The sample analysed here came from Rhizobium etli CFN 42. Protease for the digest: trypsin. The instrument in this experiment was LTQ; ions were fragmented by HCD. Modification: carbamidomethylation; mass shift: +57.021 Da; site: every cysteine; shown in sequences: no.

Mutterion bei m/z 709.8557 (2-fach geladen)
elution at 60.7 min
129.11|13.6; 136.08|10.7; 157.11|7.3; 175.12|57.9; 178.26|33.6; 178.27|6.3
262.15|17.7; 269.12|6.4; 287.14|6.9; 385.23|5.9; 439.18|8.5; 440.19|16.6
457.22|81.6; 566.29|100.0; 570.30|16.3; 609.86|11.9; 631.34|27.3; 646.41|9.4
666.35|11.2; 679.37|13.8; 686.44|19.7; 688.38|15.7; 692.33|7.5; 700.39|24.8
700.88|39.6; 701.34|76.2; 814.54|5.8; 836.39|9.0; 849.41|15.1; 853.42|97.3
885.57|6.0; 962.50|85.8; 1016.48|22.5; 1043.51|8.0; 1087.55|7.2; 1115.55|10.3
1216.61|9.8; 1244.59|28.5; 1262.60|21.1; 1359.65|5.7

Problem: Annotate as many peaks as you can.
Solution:
175.12 → y1 +R
566.29 → y4 +YVE
849.41 → y7 +PAD
962.50 → y8 +L
1262.60 → y11 +GQD
457.22 → b4
570.30 → b5 +L
853.42 → b8 +PAD
1016.48 → b9 +Y
1115.55 → b10 +V
1244.59 → b11 +E
157.11 → y1-H2O
287.14 → y2-NH3
440.19 → b4-NH3
836.39 → b8-NH3
1087.55 → a10
701.34 → parent-NH3²⁺
136.08 → immonium Y

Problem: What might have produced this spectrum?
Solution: RGQDLPADYVER
Match confidence: near certain
Lower-ranked matches: none

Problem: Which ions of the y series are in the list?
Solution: y1, y4, y7, y8 and y11.

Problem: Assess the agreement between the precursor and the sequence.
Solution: Theoretical m/z = 709.8548, thus error = +1.3 ppm.

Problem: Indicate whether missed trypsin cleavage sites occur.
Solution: The sequence shows 1: after R1.